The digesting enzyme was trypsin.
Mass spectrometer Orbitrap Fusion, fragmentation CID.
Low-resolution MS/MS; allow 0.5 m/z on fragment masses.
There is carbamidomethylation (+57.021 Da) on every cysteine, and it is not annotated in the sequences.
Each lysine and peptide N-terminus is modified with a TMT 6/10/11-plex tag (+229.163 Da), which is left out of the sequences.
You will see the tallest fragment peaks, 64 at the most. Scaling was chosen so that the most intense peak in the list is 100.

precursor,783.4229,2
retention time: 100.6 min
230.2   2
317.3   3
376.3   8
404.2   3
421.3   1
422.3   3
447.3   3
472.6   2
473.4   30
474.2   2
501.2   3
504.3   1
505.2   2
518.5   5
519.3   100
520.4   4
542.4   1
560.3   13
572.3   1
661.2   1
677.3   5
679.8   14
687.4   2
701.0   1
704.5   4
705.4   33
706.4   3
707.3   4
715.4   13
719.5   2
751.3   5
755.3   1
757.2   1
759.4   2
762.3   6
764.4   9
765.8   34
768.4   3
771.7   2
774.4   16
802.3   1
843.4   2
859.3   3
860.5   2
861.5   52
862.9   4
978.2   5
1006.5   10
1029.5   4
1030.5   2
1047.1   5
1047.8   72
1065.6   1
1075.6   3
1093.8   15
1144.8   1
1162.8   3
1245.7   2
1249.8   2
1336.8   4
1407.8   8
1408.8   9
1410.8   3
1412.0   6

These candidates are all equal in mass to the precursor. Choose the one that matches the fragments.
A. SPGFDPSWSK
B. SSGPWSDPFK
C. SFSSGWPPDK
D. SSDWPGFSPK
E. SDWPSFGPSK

(D)
Ion matches (b and y): 3 for A, 6 for B, 5 for C, 17 for D and 8 for E.

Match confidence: 0.99
Identified fragments: 376.3 -> y1 +K, 473.4 -> y2 +P, 560.3 -> y3 +S, 707.3 -> y4 +F, 764.4 -> y5 +G, 861.5 -> y6 +P, 1047.8 -> y7 +W, 1162.8 -> y8 +D, 1249.8 -> y9 +S, 317.3 -> b1 +S, 404.2 -> b2 +S, 519.3 -> b3 +D, 705.4 -> b4 +W, 859.3 -> b6 +PG, 1006.5 -> b7 +F, 422.3 -> y6-H2O++, 1029.5 -> y7-H2O, 501.2 -> b3-H2O, 1075.6 -> b8-H2O, 677.3 -> a4, 474.2 -> y2 13C, 520.4 -> b3 13C, 706.4 -> b4 13C, 860.5 -> b6 13C